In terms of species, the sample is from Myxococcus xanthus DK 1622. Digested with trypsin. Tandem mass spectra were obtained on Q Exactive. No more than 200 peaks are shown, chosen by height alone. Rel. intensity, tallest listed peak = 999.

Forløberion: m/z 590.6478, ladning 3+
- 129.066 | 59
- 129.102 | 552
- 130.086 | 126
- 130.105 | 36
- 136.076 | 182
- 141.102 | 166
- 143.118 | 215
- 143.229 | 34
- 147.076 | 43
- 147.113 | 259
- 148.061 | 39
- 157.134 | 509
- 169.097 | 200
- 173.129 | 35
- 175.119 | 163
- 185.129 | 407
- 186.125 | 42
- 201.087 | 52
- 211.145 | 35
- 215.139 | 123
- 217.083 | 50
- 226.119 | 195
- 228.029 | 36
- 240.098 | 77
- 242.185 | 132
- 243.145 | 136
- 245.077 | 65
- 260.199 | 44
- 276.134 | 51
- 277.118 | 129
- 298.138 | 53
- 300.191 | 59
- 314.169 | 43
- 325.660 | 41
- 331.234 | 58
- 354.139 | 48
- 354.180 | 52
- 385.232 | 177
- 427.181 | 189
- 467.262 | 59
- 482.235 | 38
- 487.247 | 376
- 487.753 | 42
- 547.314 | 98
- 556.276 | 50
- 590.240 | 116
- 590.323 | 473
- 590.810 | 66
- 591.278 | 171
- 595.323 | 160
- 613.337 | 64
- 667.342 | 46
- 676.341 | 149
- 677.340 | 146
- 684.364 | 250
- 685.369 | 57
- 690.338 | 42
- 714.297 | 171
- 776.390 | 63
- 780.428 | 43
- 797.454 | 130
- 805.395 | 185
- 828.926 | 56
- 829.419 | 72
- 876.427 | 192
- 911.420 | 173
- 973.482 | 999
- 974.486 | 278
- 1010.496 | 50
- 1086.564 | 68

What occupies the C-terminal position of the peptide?
The residue is lysine (K).

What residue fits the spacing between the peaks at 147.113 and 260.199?
The gap equals 113.086 and corresponds to leucine or isoleucine (L/I), which has a residue mass of 113.084.

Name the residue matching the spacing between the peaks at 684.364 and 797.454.
The distance between the peaks is 113.090, which fits the residue mass of leucine or isoleucine (L/I), 113.084.

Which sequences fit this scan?
LAEQNKIPAEESEAIK
Match probability: 99%

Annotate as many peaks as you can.
147.113	y(1)
260.199	y(2)
331.234	y(3)
547.314	y(5)
676.341	y(6)
805.395	y(7)
876.427	y(8)
973.482	y(9)
487.247	y(9)^2+
1086.564	y(10)
828.926	y(15)^2+
185.129	b(2)
314.169	b(3)
556.276	b(5)
684.364	b(6)
797.454	b(7)
129.102	y(1)-H2O
130.086	y(1)-NH3
242.185	y(2)-H2O
667.342	b(6)-NH3
780.428	b(7)-NH3
157.134	a(2)
141.102	int(PA-CO)
169.097	int(PA)
201.087	int(AE)
211.145	int(IP)
217.083	int(ES)
243.145	int(NK)
298.138	int(PAE)
427.181	int(PAEE)
130.105	y(1)-H2O isotope
685.369	b(6) isotope
974.486	y(9) isotope

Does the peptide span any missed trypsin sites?
Number missed: 1, directly after K6.

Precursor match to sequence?
Calc. m/z 590.6475, error +0.5 ppm.

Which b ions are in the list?
b2, b3, b5, b6 and b7.

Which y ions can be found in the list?
y1, y2, y3, y5, y6, y7, y8, y9, y10 and y15.